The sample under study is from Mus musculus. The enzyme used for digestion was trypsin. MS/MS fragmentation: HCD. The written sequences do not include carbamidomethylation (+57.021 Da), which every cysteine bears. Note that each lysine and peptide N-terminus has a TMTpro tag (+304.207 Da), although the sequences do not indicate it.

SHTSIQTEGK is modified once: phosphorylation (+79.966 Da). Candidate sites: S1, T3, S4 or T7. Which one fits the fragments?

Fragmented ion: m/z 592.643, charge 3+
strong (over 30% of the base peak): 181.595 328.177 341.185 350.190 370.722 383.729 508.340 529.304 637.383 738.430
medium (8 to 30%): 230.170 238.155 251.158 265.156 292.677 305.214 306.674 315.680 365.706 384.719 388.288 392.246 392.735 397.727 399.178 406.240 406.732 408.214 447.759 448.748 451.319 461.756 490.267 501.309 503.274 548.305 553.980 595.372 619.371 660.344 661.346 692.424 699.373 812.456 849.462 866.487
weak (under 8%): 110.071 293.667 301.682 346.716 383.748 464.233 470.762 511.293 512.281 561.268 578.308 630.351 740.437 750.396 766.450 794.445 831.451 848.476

SHTS(+79.97)IQTEGK, modified at S4. Modification at S4 explains b3(2+) at 315.680 and b3 at 630.351; modification at T3 does not. The ion evidence from b2(2+) at 265.156, b1 at 392.246 and b2 at 529.304 matches a modified S4 and not a modification on S1. The site that agrees with b4(2+) at 399.178, y4 at 738.430 and y5 at 866.487 is S4 and not T7.

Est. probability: 0.95
Explained peaks: y1 451.319; y2 508.340; y3 637.383; y4 738.430; y5 866.487; b1 392.246; b2 529.304; b2(2+) 265.156; b3 630.351; b3(2+) 315.680; b4(2+) 399.178; y3-18 619.371; y5-18 848.476; y5-17 849.462; b2-18 511.293; b3-18(2+) 306.674; b4-98 699.373; b4-98(2+) 350.190; b5-98 812.456; b5-98(2+) 406.732; b6-98(2+) 470.762; b7-18(2+) 561.268; a2 501.309; immonium H 110.071; cleaved tag 305.214